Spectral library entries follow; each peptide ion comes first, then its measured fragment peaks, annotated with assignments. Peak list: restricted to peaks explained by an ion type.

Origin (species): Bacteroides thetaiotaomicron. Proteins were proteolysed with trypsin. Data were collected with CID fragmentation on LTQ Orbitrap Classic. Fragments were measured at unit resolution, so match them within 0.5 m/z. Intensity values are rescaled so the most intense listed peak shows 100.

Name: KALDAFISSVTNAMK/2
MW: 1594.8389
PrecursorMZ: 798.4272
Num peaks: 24
410.3 14 b(4)-H2O or y(8)-H2O++
428.3 36 b(4)
564.4 15 y(5)
646.4 31 b(6)
659.9 20 b(13)++
663.4 12 y(6)
750.5 34 y(7)
759.5 60 b(7)
789.7 61 precursor-H2O++
837.5 100 y(8)
838.5 18 y(8) 13C
846.5 19 b(8)
950.5 71 y(9)
951.6 13 y(9) 13C
1032.5 12 b(10)
1097.6 61 y(10)
1098.6 19 y(10) 13C
1168.6 90 y(11)
1169.6 26 y(11) 13C
1283.6 27 y(12)
1318.7 13 b(13)
1396.7 21 y(13)
1467.7 27 y(14)
1468.6 13 y(14) 13C
ID confidence: firm

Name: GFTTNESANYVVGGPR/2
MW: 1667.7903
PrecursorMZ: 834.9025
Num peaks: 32
329.3 17 y(3)
386.3 100 y(4)
485.4 78 y(5)
486.4 10 y(5) 13C
584.4 46 y(6)
585.5 9 y(6) 13C
632.3 13 b(6)-H2O
650.3 11 b(6)
733.0 12 y(14)++
747.5 28 y(7)
808.4 18 b(8)
825.9 31 precursor-H2O++
861.5 30 y(8)
932.6 25 y(9)
933.7 16 y(9) 13C
1019.6 54 y(10)
1020.6 29 y(10) 13C
1068.5 14 b(10)-NH3
1085.5 12 b(10)
1148.6 22 y(11)
1167.5 22 b(11)-NH3
1168.5 10 b(11)-NH3 13C
1184.5 19 b(11)
1185.5 11 b(11) 13C
1262.7 13 y(12)
1263.7 9 y(12) 13C
1265.7 18 b(12)-H2O
1266.6 28 b(12)-NH3
1267.6 14 b(12)-NH3 13C
1283.6 42 b(12)
1284.6 27 b(12) 13C
1340.6 10 b(13)
ID confidence: firm

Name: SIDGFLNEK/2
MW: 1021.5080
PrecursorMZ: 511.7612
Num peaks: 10
173.2 17 a(2)
201.0 11 b(2)
316.2 4 b(3)
390.3 7 y(3)
502.1 14 b(5)-H2O
615.4 2 b(6)-H2O
650.3 3 y(5)
707.4 13 y(6)
804.4 2 y(7)-H2O
822.4 100 y(7)
ID confidence: firm

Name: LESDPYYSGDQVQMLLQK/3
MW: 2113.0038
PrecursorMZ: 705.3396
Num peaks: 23
388.3 35 y(3)
445.3 15 b(4)
501.4 17 y(4)
580.5 10 y(10)++
624.0 100 y(11)++
628.4 10 b(11)++
632.5 26 y(5)
678.0 45 b(12)++
741.9 13 b(13)++
760.5 46 y(6)
761.6 11 y(6) 13C
807.5 66 b(14)++
835.4 39 y(14)++
855.1 12 b(15)-H2O++
859.5 16 y(7)
864.1 86 b(15)++
868.4 78 b(7)
869.5 16 b(7) 13C
911.6 11 b(16)-H2O++
920.6 51 b(16)++
936.6 31 y(16)++
955.5 35 b(8)
1255.4 10 b(11)
ID confidence: firm

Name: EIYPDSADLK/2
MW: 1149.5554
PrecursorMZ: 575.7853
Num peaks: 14
215.1 5 a(2)
260.3 4 y(2)
373.3 35 y(7)++
375.3 5 y(3)
388.1 19 b(3)-H2O
446.2 5 y(4)
454.8 26 y(8)++
533.5 6 y(5)
566.9 23 precursor-H2O++
618.4 10 b(5)
648.5 5 y(6)
745.4 100 y(7)
908.4 18 y(8)
1003.5 5 y(9)-H2O
ID confidence: firm